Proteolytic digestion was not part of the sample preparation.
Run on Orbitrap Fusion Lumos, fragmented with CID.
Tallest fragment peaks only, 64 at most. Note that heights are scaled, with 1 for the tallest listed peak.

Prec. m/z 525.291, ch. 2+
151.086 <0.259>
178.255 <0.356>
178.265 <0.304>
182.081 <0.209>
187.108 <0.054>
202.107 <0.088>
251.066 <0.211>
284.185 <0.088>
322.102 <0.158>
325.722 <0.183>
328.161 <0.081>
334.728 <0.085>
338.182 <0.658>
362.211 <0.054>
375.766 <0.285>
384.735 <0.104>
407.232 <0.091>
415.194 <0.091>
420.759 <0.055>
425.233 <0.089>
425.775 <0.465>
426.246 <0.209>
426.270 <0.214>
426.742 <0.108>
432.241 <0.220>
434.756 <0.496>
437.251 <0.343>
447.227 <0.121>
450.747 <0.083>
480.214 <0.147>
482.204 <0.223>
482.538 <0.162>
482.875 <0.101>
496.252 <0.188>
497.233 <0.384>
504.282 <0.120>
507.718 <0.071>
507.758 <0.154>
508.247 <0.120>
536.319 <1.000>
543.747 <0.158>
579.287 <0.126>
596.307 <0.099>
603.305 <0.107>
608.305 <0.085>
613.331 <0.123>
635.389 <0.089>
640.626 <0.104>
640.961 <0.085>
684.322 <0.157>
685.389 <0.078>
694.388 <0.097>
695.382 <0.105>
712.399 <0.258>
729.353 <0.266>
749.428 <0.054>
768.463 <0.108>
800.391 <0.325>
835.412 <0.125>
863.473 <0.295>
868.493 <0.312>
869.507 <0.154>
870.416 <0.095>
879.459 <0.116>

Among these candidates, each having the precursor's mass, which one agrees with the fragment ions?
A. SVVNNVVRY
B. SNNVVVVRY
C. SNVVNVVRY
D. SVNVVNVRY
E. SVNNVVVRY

E, namely SVNNVVVRY.

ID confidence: 0.99
Annotated peaks: {"182.08": "y1", "187.11": "b2", "328.16": "int(VNN)", "338.18": "y2", "415.19": "b4", "432.24": "y7^2", "434.76": "b8^2", "437.25": "y3", "496.25": "b5-18", "497.23": "b5-17", "536.32": "y4", "596.31": "b6-17", "613.33": "b6", "635.39": "y5", "694.39": "b7-18", "712.40": "b7", "749.43": "y6", "863.47": "y7", "868.49": "b8"}